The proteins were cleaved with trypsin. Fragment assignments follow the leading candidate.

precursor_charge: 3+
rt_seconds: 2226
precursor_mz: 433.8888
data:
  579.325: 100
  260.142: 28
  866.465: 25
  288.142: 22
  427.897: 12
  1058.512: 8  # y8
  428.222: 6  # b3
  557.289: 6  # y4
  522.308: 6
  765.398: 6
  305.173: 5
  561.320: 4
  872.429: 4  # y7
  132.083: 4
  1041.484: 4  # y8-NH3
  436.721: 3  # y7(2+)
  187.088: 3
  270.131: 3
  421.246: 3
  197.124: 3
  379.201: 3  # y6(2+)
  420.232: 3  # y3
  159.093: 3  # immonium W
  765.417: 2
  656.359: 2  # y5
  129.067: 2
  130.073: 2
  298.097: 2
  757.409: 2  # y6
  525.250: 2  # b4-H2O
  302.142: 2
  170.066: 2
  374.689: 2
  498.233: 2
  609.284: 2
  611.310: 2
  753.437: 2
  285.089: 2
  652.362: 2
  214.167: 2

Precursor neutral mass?
The value is 1298.645 Da, the product of (m/z − 1.00728) and 3.

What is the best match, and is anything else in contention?
QLWDTVHC(+57.02)LK, probability 99%

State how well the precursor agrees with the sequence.
Since the calculated m/z is 433.8887, the error works out to +0.3 ppm.

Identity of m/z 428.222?
You are looking at b3 at m/z 428.222, which corresponds to the first 3 residues (QLW), charge 1+.

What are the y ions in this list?
y3, y4, y5, y6, y7 and y8.